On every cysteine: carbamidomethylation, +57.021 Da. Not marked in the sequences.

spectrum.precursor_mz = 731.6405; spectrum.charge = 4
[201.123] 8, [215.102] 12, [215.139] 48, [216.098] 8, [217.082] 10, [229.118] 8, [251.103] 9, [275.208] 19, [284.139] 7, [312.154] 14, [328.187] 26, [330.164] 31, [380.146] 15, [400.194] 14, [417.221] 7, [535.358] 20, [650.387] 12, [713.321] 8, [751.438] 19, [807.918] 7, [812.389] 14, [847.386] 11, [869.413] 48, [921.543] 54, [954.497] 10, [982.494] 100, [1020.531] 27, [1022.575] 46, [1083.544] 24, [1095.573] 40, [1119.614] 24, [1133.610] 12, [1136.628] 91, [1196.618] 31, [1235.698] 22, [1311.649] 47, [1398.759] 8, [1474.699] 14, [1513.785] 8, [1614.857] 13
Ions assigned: 1136.628 (y10); 921.543 (y8); 215.139 (b2); 1022.575 (y9); 1196.618 (b12); 330.164 (b3); 1119.614 (y10-NH3); 1083.544 (b11); 1235.698 (y11); 535.358 (y4); 751.438 (y6); 275.208 (y2); 380.146 (int(TDY)); 400.194 (int(DAGR)); 312.154 (b3-H2O); 1614.857 (y14); 650.387 (y5); 217.082 (int(ES)); 1398.759 (y12); 216.098 (int(NT)); 1513.785 (y13); 201.123 (int(ID-CO)); 229.118 (int(ID)); 807.918 (y14²⁺)
First choice: TIDAGRPESVGIITDYVNTGLTDFIKK
Estimated probability: 99%
PTMs: none
Formula: C130H211N33O43
Calculated mass: 2922.5339 Da
Precursor error: -0.3 ppm
Share of listed intensity explained: 59%
Cleavages seen: 15 of 26
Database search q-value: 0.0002
Protein match: Peptide hydrolase (BJF96_g2370, A0A366PI65)
Species: Verticillium dahliae

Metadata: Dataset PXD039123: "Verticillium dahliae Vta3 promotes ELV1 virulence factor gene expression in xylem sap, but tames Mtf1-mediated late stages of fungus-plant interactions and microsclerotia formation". Sample source (organism): Verticillium dahliae JR2. The sample: strain: JR2; material: mycelium; medium: potato dextrose medium; time: 5 days growth; extract: GFP-Trap pull-down eluate. For digestion, trypsin was used. The measurements were made on Q Exactive HF. These are deconvoluted peaks, so an ion of higher charge, the precursor included, can appear at its 1+ m/z.